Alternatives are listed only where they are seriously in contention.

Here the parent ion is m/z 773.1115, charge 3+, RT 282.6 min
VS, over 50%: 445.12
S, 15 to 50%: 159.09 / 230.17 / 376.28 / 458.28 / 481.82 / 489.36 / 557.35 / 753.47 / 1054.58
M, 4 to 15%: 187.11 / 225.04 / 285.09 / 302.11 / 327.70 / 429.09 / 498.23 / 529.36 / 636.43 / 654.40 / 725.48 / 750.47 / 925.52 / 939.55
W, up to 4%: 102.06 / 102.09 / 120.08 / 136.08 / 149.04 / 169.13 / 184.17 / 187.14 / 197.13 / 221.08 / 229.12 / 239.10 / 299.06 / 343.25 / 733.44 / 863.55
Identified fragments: 376.28 is y1 | 489.36 is y2 | 636.43 is y3 | 750.47 is y4 | 863.55 is y5 | 343.25 is b1 | 458.28 is b2 | 557.35 is b3 | 654.40 is b4 | 753.47 is b5 | 939.55 is b6 | 1054.58 is b7 | 733.44 is y4-NH3 | 529.36 is a3 | 725.48 is a5 | 169.13 is int. VP-CO | 197.13 is int. VP | 229.12 is int. VE | 302.11 is int. WD | 498.23 is int. PVWD | 102.06 is imm E | 120.08 is imm F | 159.09 is imm W | 230.17 is cleaved tag
Top hit: (tmt)-LDVPVWDVEATLNFLK(tmt) 99%
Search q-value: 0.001; From protein: Sulfhydryl oxidase 1 (QSOX1, O00391); Protein's organism: Homo sapiens

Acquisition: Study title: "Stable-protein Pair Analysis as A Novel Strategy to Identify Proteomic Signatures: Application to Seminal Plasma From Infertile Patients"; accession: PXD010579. In terms of species, the sample is from Homo sapiens. Conditions of this sample: material: seminal plasma. For digestion, trypsin was used. The fragmentation method was HCD, and the measurements were made on LTQ Orbitrap Velos.